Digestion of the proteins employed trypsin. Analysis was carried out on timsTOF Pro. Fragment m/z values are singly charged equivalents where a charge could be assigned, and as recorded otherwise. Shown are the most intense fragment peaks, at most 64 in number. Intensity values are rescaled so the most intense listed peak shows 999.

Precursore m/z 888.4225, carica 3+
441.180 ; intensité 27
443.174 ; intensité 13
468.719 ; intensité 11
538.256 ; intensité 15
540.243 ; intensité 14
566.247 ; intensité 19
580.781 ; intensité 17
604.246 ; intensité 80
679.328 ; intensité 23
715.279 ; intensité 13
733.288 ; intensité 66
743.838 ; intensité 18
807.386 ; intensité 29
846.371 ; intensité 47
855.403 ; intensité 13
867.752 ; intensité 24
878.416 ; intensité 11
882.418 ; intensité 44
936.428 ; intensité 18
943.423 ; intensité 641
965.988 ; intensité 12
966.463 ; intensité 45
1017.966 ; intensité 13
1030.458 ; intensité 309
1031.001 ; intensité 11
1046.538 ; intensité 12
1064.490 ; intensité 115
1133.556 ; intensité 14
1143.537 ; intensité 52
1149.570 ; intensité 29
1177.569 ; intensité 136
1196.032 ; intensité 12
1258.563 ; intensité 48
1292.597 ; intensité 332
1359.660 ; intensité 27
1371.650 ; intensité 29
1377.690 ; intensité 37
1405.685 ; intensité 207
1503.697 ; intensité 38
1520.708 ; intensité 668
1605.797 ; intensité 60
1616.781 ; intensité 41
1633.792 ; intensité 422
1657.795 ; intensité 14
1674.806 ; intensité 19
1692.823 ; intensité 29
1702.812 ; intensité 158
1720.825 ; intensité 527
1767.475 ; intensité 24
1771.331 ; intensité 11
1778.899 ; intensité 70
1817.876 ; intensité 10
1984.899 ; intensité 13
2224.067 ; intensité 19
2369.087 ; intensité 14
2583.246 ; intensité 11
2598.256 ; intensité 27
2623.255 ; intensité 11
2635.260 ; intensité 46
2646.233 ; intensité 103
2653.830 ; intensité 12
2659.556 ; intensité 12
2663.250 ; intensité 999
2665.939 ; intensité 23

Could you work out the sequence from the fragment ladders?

The precursor appears at m/z 888.4225 with charge 3+; its neutral mass is 2662.246 Da.

The y series is read from the C-terminus and starts from water plus a proton (19.018):
y ion 441.180: +422.162 = a stretch of undetermined residues
y ion 604.246: +163.066 = Y
y ion 733.288: +129.042 = E
y ion 846.371: +113.083 = L/I
y ion 943.423: +97.052 = P
y ion 1030.458: +87.035 = S
y ion 1143.537: +113.079 = L/I
y ion 1258.563: +115.026 = D
y ion 1371.650: +113.087 = L/I
What is left from the last y ion to MH+: 1291.60 = a stretch of undetermined residues

For the b series, read from the N-terminus and start from a proton (1.007):
b ion 566.247: +565.240 = a stretch of undetermined residues
b ion 679.328: +113.081 = L/I
b ion 807.386: +128.058 = Q
b ion 936.428: +129.042 = E
b ion 1064.490: +128.062 = Q
b ion 1177.569: +113.079 = L/I
b ion 1292.597: +115.028 = D
b ion 1405.685: +113.088 = L/I
b ion 1520.708: +115.023 = D
b ion 1633.792: +113.084 = L/I
b ion 1720.825: +87.033 = S
b ion 1817.876: +97.051 = P

Partial sequence: [565.240 Da]LQEQLDLDLSPLEY[422.162 Da]. Leu and Ile weigh the same, so both are written L.

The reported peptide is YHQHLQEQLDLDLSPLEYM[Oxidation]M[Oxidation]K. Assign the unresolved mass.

565.240: YHQH, 565.240 by calculation
422.162: M[Oxidation]M[Oxidation]K, 422.166 by calculation
Its calculated mass is 2662.241 Da, and the precursor gives 2662.246.

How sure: 99%
Ion assignments: 2663.250 is precursor | 1520.708 is b12 | 943.423 is y7 | 1720.825 is b14 | 1633.792 is b13 | 1292.597 is b10 | 1030.458 is y8 | 1405.685 is b11 | 1702.812 is b14-H2O | 1177.569 is b9 | 1064.490 is b8 | 604.246 is y4 | 733.288 is y5 | 1605.797 is a13 | 1143.537 is y9 | 1258.563 is y10 | 846.371 is y6 | 966.463 is y8-CH4SO | 882.418 is precursor-H2O(3+) | 1616.781 is b13-NH3 | 1503.697 is b12-NH3 | 1377.690 is a11 | 807.386 is b6 | 1692.823 is a14 | 1149.570 is a9 | 1371.650 is y11 | 441.180 is y3 | 679.328 is b5 | 566.247 is b4 | 936.428 is b7 | 743.838 is y12(2+) | 580.781 is b9-NH3(2+) | 540.243 is y4-CH4SO | 1984.899 is y16 | 855.403 is y14-H2O(2+) | 715.279 is y5-H2O | 965.988 is b16(2+) | 468.719 is b7(2+) | 1817.876 is b15